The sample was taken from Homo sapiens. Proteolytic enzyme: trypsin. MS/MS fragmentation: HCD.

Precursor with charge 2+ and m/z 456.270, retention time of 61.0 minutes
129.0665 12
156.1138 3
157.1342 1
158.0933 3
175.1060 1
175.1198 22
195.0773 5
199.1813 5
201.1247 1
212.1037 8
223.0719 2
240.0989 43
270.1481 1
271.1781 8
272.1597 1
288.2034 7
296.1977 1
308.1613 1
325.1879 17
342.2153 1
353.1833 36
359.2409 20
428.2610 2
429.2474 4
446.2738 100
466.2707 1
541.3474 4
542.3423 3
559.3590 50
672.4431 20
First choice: (-17.03)-QQLLSAIR
Confidence: 99%
PTMs: cyclisation to pyroglutamate on the N-terminus
Elemental formula: C40H70N12O12
Theoretical neutral mass: 910.5236 Da
Intensity explained: 91%
Protein: Fibulin-7 (FBLN7, Q53RD9)
Position in protein: 31-38
Measured neutral mass: 910.525 Da
Labelled peaks: 158.0933: y1-NH3, 175.1198: y1, 201.1247: int LS, 212.1037: a2, 223.0719: b2-NH3, 240.0989: b2, 271.1781: y2-NH3, 272.1597: int LSA, 288.2034: y2, 325.1879: a3, 342.2153: y3-NH3, 353.1833: b3, 359.2409: y3, 428.2610: y4-H2O, 429.2474: y4-NH3, 446.2738: y4, 466.2707: b4, 541.3474: y5-H2O, 559.3590: y5, 672.4431: y6